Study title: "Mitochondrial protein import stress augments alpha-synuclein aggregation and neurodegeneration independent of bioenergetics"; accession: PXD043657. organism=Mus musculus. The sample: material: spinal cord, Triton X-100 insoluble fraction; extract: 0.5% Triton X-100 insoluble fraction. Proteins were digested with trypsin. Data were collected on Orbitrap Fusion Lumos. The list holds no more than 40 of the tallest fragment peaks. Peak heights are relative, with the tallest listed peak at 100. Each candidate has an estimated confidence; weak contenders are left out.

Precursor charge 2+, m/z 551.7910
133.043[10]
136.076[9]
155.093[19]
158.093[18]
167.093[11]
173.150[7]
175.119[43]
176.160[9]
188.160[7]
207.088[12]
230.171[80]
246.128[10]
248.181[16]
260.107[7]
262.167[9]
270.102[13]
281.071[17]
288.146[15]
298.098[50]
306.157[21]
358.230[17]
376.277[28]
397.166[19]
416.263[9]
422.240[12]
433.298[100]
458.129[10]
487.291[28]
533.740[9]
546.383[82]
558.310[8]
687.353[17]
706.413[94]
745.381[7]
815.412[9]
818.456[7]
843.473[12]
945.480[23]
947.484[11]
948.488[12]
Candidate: VC[+57.0215]HC[+57.0215]LGK[+229.1629] (very high, 98%)
Chemical formula: C43[13C]4H80N13[15N]O12S2
Mass error: +4.4 ppm
Matched intensity: 58%
Backbone bonds with an ion: 5 of 6
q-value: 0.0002
Residues the ladder does not order: V1-C2
Ion assignments:
mz,ion
133.043,imm. C(cam)
230.171,intact tag
260.107,b2
270.102,internal C[+57.0215]H-CO
298.098,internal C[+57.0215]H
376.277,y1
397.166,b3
422.240,y5²⁺
433.298,y2
458.129,internal C[+57.0215]HC[+57.0215]
546.383,y3
706.413,y4
843.473,y5